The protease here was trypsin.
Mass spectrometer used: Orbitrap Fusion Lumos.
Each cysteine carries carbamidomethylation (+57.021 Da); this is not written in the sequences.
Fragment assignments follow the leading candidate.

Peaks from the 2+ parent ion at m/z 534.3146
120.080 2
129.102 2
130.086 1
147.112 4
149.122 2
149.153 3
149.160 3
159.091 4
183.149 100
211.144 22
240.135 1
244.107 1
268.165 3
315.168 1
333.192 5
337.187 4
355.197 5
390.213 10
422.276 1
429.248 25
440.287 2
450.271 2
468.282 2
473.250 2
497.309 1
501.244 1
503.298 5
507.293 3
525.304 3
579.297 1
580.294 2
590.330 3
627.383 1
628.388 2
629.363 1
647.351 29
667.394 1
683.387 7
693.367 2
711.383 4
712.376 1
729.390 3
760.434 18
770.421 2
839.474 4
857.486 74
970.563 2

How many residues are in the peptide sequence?
A total of 10 residues.

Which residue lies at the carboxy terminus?
Lysine [K].

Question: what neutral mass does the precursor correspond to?
Taking the proton mass 1.00728 off the m/z and then multiplying by 2 gives 1066.615 Da.

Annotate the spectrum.
129.10 y1-H2O, 130.09 y1-NH3, 147.11 y1, 159.09 W immonium, 183.15 a2, 211.14 b2, 244.11 internal GW, 268.17 internal PLG, 315.17 internal GSLG, 333.19 y2, 355.20 internal PLGS, 390.21 y3, 429.25 y8 2+, 468.28 internal PLGSL, 503.30 y4, 525.30 internal PLGSLG, 590.33 y5, 647.35 y6, 760.43 y7, 839.47 y8-H2O, 857.49 y8, 970.56 y9

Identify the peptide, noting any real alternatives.
PIPLGSLGWK (very high)

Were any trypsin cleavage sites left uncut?
Zero missed sites.